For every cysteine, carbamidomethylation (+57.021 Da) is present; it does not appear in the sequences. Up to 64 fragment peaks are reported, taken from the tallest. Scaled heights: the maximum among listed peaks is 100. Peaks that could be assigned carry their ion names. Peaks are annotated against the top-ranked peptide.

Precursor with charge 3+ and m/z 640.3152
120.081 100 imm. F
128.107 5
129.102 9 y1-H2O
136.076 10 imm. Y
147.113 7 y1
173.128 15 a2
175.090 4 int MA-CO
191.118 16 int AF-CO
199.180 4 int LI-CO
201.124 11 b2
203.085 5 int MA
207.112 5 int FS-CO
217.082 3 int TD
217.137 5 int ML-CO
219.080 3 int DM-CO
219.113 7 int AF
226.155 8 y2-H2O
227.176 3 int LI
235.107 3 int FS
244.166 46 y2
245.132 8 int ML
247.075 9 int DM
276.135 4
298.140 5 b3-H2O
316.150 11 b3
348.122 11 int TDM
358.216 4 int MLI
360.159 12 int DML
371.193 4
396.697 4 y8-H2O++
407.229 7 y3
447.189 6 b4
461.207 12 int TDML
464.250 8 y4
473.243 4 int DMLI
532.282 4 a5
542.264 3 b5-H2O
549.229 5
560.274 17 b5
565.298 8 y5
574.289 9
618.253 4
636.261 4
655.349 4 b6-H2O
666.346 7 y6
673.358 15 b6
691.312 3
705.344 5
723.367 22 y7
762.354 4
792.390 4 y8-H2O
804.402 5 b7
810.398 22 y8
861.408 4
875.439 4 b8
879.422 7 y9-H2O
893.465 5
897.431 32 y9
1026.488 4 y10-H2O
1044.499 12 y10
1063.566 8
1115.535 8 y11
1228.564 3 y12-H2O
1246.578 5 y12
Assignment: VTDMLIMAFSSGTTGYPK - 99%
Mods: none | Molecular formula: C85H135N19O27S2 | Precursor error: +1.1 ppm | Explained intensity: 90% | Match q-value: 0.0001 | Protein's organism: Dehalobacter restrictus | Precursor neutral mass: 1917.924 Da

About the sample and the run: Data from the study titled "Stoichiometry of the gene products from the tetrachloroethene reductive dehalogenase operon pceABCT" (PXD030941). The analysed material came from Dehalobacter restrictus. Proteolytic enzyme: trypsin. The peptide ions were fragmented by HCD; the mass spectrometer was Orbitrap Exploris 480.